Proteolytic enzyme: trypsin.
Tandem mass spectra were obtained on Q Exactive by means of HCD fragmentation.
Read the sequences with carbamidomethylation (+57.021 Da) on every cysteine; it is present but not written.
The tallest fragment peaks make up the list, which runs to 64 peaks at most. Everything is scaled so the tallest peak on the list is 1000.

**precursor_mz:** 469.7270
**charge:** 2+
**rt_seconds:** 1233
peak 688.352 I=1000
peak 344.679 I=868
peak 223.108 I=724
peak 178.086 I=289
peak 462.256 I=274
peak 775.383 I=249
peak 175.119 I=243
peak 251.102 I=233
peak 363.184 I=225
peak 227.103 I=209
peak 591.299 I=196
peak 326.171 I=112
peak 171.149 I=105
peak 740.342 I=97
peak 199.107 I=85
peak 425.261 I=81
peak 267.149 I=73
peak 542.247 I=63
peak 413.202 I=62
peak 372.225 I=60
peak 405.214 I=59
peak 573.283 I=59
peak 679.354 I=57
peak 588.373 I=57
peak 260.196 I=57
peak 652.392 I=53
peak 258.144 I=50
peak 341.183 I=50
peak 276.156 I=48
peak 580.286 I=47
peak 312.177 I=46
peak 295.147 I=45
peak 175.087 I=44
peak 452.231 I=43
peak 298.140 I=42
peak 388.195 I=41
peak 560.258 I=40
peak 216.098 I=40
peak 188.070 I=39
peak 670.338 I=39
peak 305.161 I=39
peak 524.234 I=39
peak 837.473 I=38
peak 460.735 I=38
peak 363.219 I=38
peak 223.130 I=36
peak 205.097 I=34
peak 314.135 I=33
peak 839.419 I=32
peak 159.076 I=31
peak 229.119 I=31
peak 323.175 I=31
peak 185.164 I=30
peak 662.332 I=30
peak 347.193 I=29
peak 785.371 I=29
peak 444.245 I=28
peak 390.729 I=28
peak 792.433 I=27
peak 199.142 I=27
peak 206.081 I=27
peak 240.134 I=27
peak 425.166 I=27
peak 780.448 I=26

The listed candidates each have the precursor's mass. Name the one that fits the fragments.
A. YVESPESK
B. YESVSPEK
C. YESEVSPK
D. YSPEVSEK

D (YSPEVSEK). Counting the matched b and y ions gives 3 for A, 3 for B, 2 for C and 9 for D.

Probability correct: 99%
Assigned peaks:
  199.11 internal PE-CO
  223.11 a2
  227.10 internal PE
  229.12 internal EV
  251.10 b2
  258.14 y2-H2O
  276.16 y2
  314.14 internal SPE
  326.17 internal PEV
  344.68 y6++
  363.18 y3
  388.20 y7++
  413.20 internal SPEV
  444.25 y4-H2O
  462.26 y4
  542.25 internal PEVSE
  573.28 y5-H2O
  591.30 y5
  670.34 y6-H2O
  688.35 y6
  775.38 y7
Likely co-fragmented peptide: GGVHASAVLK [z=2] - y2 260.20, b7 580.29, y6 588.37, b8 679.35, b9 792.43